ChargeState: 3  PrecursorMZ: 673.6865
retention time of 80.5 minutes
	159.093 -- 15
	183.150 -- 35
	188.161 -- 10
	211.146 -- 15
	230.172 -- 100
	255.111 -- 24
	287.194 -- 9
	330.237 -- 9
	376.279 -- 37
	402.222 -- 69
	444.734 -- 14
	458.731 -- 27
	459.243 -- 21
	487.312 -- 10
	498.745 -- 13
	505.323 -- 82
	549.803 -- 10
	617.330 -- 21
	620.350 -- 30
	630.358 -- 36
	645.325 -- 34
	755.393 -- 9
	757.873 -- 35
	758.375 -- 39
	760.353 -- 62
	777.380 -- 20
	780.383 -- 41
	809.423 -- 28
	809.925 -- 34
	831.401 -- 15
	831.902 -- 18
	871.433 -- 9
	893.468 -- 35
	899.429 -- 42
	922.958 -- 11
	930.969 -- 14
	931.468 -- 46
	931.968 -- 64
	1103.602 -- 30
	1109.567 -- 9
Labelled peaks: 376.28 is y1 | 505.32 is y2 | 620.35 is y3 | 780.38 is y4 | 893.47 is y5 | 1103.60 is y7 | 630.36 is y8^2+ | 809.42 is y11^2+ | 287.19 is b1 | 402.22 is b2 | 459.24 is b3 | 645.33 is b4 | 760.35 is b5 | 458.73 is b6^2+ | 757.87 is b11^2+ | 487.31 is y2-H2O | 899.43 is b6-NH3 | 498.75 is b7-NH3^2+ | 1109.57 is b8-NH3 | 617.33 is a4 | 183.15 is int(PI-CO) | 211.15 is int(PI) | 159.09 is imm(W) | 230.17 is tag ion | 758.38 is b11^2+ M+1 | 809.93 is y11^2+ M+1
Ranking:
1) [TMT6plex]-GDGWDRPILC[Carbamidomethyl]DEK[TMT6plex] (confidence 99%)
Molecular formula: C82[13C]8H141N21[15N]2O27S; Monoisotopic mass: 2018.0297 Da; Error: +3.9 ppm; Share of listed intensity explained: 77%; Bonds covered: 11 of 12; Source protein: Aldehyde oxidase and xanthine dehydrogenase molybdopterin binding (Dhaf_3146, B8G1B6); Location: 262-274; Precursor neutral mass: 2018.038 Da; Order taken from the database: P7-I8

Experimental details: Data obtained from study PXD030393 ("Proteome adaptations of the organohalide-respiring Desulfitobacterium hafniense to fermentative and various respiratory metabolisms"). Taxon: Desulfitobacterium hafniense DCB-2. Recorded for this sample: strain: DCB-2; material: cells; extract: OFF-Gel peptide fraction; fraction: 01. The digestion used trypsin. These are HCD spectra acquired on Orbitrap Fusion Lumos.